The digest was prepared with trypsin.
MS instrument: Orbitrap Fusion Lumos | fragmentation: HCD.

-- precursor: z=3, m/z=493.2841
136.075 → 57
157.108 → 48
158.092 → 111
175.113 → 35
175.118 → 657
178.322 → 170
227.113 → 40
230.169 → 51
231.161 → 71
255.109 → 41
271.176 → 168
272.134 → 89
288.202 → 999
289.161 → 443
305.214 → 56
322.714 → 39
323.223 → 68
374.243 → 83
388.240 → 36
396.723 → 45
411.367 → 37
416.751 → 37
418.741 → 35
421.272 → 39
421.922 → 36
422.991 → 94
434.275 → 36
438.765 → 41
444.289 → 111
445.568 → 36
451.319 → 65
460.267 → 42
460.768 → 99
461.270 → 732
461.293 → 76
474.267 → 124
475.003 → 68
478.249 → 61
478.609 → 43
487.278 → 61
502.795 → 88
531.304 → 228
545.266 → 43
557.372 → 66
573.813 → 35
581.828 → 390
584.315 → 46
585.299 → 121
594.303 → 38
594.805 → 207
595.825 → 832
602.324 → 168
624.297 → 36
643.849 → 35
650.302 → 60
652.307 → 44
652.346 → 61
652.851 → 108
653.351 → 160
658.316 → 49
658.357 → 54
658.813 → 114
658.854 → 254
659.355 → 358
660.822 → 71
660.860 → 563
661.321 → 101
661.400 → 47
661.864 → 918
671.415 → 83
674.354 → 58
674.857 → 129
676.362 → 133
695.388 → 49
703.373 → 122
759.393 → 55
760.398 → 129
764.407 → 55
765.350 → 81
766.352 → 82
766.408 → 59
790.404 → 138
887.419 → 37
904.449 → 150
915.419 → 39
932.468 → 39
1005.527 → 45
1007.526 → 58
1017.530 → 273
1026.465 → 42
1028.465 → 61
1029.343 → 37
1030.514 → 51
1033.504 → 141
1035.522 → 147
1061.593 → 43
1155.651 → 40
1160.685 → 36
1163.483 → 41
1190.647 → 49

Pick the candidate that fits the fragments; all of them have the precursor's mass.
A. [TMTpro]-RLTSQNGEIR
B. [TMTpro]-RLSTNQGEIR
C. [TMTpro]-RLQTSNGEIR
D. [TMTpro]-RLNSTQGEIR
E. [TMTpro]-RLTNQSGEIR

The peptide is [TMTpro]-RLNSTQGEIR (D). Ion types: b and y; matched: 11 for A, 13 for B, 11 for C, 16 for D and 11 for E.

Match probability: 99%
Ion assignments:
175.118,y1
288.202,y2
474.267,y4
602.324,y5
703.373,y6
790.404,y7
904.449,y8
1017.530,y9
231.161,b1 2+
388.240,b4 2+
438.765,b5 2+
502.795,b6 2+
1061.593,b7
531.304,b7 2+
1190.647,b8
595.825,b8 2+
157.108,y1-H2O
158.092,y1-NH3
271.176,y2-NH3
584.315,y5-H2O
585.299,y5-NH3
887.419,y8-NH3
557.372,b2-NH3
671.415,b3-NH3
643.849,b9-NH3 2+
487.278,prec-H2O 3+
305.214,tag ion